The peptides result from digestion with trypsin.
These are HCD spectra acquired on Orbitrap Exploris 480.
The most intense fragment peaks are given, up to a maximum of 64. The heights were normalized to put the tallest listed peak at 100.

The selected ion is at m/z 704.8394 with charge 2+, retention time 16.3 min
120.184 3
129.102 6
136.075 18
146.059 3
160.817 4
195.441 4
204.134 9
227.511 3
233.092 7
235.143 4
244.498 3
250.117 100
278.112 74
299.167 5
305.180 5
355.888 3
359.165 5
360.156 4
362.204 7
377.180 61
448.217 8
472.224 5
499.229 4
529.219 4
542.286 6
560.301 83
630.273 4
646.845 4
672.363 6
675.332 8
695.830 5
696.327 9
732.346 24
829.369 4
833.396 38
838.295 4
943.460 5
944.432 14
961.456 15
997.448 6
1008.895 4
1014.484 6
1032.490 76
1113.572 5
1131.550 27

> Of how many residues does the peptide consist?
Its length is 14 residues.

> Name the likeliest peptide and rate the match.
NYVAQTGDPTGTGK, probability 99%

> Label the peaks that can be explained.
y1-H2O at 129.102, Imm-Y at 136.075, y2 at 204.134, a2 at 250.117, b2 at 278.112, internal VAQ at 299.167, y3 at 305.180, b3-NH3 at 360.156, y4 at 362.204, b3 at 377.180, b4 at 448.217, y10-H2O^2+ at 472.224, y6-H2O at 542.286, y6 at 560.301, y7 at 675.332, prec-H2O^2+ at 695.830, prec-NH3^2+ at 696.327, y8 at 732.346, y9 at 833.396, y10-NH3 at 944.432, y10 at 961.456, y11-H2O at 1014.484, y11 at 1032.490, y12 at 1131.550

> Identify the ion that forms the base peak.
Identity of m/z 250.117: a2 - the first 2 residues (NY), charge 1+, minus CO.